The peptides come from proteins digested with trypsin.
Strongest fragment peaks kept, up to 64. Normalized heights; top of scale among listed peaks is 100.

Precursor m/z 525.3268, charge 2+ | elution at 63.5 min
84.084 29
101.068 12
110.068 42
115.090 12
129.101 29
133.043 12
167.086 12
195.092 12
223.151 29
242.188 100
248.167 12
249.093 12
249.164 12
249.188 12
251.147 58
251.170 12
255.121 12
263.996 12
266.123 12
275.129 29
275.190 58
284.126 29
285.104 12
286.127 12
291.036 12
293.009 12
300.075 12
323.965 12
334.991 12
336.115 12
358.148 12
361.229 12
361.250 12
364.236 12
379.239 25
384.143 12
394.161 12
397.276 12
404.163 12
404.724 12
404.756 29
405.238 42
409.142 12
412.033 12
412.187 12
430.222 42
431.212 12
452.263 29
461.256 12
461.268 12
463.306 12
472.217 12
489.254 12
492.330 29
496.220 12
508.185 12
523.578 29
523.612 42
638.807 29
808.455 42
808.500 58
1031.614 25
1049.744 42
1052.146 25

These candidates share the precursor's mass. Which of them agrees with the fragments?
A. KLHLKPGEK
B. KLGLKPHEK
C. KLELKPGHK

A
Tally of matched b and y ions: 8 for A, 5 for B and 5 for C.

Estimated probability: 99%
Ions assigned: H immonium (110.068) | y1-H2O (129.101) | b2 (242.188) | b3-H2O (361.229) | b3 (379.239) | y7²⁺ (404.724) | y4 (430.222) | b8²⁺ (452.263) | y8²⁺ (461.268) | b4 (492.330) | y7 (808.455)